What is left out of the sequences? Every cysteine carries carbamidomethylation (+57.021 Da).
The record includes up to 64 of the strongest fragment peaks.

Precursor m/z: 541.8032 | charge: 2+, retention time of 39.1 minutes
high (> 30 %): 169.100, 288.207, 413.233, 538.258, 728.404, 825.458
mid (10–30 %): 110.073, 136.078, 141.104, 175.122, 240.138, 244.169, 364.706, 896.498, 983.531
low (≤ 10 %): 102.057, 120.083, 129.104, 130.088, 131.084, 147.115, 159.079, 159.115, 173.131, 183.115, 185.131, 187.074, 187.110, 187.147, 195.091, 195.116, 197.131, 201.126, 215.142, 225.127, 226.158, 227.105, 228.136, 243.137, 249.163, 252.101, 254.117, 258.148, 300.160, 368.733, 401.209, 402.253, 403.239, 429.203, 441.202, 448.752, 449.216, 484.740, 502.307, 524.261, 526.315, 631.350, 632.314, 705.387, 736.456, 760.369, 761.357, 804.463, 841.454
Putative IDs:
1. VSAPPEVDIR, probability 0.99
Mods: none; Elemental formula: C47H79N13O16; Share of listed intensity explained: 69%; Cleavages seen: 9 of 9; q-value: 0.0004; Taxon: Carnobacterium divergens; Stretches of unproven order: none
Explained peaks:
y7(2+)	413.233
y2	288.207
y6	728.404
y7	825.458
b2-18	169.100
internal PPEVD	538.258
y6(2+)	364.706
b3-18	240.138
y9	983.531
y1	175.122
y8	896.498
b2	187.110
a2	159.115
y5	631.350
internal PEVD	441.202
internal PP	195.116
y4	502.307
Imm-E	102.057
internal PE	227.105
internal SA	159.079
internal SA-28	131.084
b3	258.148
y3	403.239
y8(2+)	448.752

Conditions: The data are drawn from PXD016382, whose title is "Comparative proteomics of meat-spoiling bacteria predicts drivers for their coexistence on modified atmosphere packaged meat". Sample details: material: bacterial cells; medium: meat simulation medium; time: exponential growth phase. The digest was prepared with trypsin. Setup: Q Exactive HF-X, HCD.